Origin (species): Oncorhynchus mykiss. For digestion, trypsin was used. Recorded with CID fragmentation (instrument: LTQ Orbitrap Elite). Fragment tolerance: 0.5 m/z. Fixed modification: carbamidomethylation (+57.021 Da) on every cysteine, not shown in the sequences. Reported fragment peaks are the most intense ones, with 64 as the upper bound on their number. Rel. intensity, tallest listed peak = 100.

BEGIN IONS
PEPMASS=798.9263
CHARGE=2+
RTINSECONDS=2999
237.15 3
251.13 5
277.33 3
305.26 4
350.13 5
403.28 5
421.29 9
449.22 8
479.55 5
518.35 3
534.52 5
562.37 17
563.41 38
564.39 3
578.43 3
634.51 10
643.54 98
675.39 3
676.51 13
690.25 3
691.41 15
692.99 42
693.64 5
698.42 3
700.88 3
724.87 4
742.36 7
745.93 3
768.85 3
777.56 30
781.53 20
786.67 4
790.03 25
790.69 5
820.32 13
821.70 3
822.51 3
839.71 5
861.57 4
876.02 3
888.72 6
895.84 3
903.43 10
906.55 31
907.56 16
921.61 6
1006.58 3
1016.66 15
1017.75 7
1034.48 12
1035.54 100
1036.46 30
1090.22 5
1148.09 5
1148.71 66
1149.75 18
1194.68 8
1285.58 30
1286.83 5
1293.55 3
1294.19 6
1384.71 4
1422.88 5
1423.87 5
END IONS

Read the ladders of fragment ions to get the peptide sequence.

The precursor ion at m/z 798.9263 carries charge 2+, so its neutral mass is 1595.838 Da.

y ions read from the C-terminal end; the starting point is water plus a proton (19.018):
y 403.28: +384.26 = an unassigned stretch
y 563.41: +160.13 = C(+57.02)
y 676.51: +113.10 = L/I
y 777.56: +101.05 = T
y 906.55: +128.99 = E
y 1035.54: +128.99 = E
y 1148.71: +113.17 = L/I
y 1285.58: +136.87 = H
y 1384.71: +99.13 = V
Remaining mass between the last y ion and MH+: 212.14 = tentatively D + P, or L/I + V, order unknown

b fragments, read from the N-terminus, starting with one proton (1.007):
b 449.22: +448.21 = an unassigned stretch
b 562.37: +113.15 = L/I
b 691.41: +129.04 = E
b 820.32: +128.91 = E
b 921.61: +101.29 = T
b 1034.48: +112.87 = L/I
b 1194.68: +160.20 = C(+57.02)
b 1293.55: +98.87 = V
b 1422.88: +129.33 = E
Taking water and the last b ion from MH+ leaves 155.95 = R

Combined: {212.14}VHLEETLCVER. These steps give only the mass of each gap. L stands for leucine or isoleucine, which have the same mass.

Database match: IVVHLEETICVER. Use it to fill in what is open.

212.14: IV, 212.152 by calculation
The whole peptide comes to 1595.834 Da, against 1595.838 measured.

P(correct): 0.99
Peak labels: 403.28 y3 | 421.29 a4 | 449.22 b4 | 534.52 a5 | 562.37 b5 | 563.41 y4 | 564.39 y4 13C | 634.51 y10-H2O^2+ | 643.54 y10^2+ | 676.51 y5 | 691.41 b6 | 692.99 y11^2+ | 777.56 y6 | 790.03 p-H2O^2+ | 820.32 b7 | 903.43 b8-H2O | 906.55 y7 | 907.56 y7 13C | 921.61 b8 | 1006.58 a9 | 1016.66 b9-H2O | 1017.75 b9-H2O 13C | 1034.48 b9 | 1035.54 y8 | 1036.46 y8 13C | 1148.71 y9 | 1149.75 y9 13C | 1194.68 b10 | 1285.58 y10 | 1293.55 b11 | 1384.71 y11 | 1422.88 b12 | 1423.87 b12 13C